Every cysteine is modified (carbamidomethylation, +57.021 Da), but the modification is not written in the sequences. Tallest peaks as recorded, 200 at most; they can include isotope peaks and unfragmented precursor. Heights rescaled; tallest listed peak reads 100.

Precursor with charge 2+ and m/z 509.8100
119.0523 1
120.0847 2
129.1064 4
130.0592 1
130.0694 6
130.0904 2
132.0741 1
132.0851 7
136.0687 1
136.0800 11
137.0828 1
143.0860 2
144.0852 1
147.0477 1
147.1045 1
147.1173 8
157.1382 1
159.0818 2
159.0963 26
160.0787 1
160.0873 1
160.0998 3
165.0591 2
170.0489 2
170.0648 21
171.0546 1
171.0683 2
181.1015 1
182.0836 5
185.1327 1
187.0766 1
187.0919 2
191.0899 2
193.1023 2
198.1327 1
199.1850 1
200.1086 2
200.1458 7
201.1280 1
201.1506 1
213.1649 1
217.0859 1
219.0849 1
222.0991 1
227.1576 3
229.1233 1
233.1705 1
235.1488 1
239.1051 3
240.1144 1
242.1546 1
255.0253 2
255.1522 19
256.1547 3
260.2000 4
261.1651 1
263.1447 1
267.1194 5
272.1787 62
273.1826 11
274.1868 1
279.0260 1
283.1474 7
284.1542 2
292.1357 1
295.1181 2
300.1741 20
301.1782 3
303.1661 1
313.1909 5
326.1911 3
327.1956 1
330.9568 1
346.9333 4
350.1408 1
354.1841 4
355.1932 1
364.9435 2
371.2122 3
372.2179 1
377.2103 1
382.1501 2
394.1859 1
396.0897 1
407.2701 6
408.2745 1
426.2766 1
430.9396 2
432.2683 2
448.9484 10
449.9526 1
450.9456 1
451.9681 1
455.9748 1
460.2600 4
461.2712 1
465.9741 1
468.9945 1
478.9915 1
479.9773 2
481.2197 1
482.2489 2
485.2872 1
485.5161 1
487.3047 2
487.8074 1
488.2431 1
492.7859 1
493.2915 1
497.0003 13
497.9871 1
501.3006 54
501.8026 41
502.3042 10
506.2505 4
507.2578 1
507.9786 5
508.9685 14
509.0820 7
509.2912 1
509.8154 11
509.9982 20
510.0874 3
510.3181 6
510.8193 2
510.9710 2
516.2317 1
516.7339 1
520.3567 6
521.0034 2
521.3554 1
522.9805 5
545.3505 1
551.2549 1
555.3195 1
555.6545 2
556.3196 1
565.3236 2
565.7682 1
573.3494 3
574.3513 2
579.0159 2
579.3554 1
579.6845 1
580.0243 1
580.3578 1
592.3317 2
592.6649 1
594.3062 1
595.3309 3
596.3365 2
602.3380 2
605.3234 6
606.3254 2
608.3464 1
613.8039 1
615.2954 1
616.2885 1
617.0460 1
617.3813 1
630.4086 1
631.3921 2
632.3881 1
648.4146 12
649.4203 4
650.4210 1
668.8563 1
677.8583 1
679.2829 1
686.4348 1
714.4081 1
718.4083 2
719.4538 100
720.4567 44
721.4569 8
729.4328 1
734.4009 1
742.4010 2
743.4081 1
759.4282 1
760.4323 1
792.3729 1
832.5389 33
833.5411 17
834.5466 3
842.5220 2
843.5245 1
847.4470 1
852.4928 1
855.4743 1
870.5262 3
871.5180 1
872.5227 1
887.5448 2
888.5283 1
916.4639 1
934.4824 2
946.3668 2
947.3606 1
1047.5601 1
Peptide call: WLAQLFIK [99%]
Modifications: none | Elemental formula: C52H79N11O10 | Calculated mass: 1017.6011 Da | Mass error: +4.2 ppm | Explained intensity: 60% | Bond coverage: 6 of 7 | From protein: Rho guanine nucleotide exchange factor 25 (ARHGEF25, Q86VW2) | Observed mass: 1017.605 Da
Peak assignments: 120.0847 is imm F, 159.0963 is imm W, 160.0998 is imm W M+1, 185.1327 is int. LA, 242.1546 is int. QL, 260.2000 is y2, 261.1651 is int. LF, 272.1787 is a2, 273.1826 is a2 M+1, 274.1868 is a2 M+2, 300.1741 is b2, 301.1782 is b2 M+1, 313.1909 is int. LAQ, 371.2122 is b3, 372.2179 is b3 M+1, 407.2701 is y3, 408.2745 is y3 M+1, 426.2766 is int. LAQL, 460.2600 is int. AQLF, 482.2489 is b4-NH3, 501.3006 is precursor-NH3^2, 501.8026 is precursor-NH3^2 M+1, 502.3042 is precursor-NH3^2 M+2, 509.8154 is precursor^2, 510.3181 is precursor^2 M+1, 510.8193 is precursor^2 M+2, 520.3567 is y4, 521.3554 is y4 M+1, 595.3309 is b5-NH3, 596.3365 is b5-NH3 M+1, 631.3921 is y5-NH3, 648.4146 is y5, 649.4203 is y5 M+1, 650.4210 is y5 M+2, 719.4538 is y6, 720.4567 is y6 M+1, 721.4569 is y6 M+2, 742.4010 is b6-NH3, 743.4081 is b6-NH3 M+1, 759.4282 is b6, 832.5389 is y7, 833.5411 is y7 M+1, 834.5466 is y7 M+2

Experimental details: The sample material stems from Homo sapiens. Dissociation method: HCD.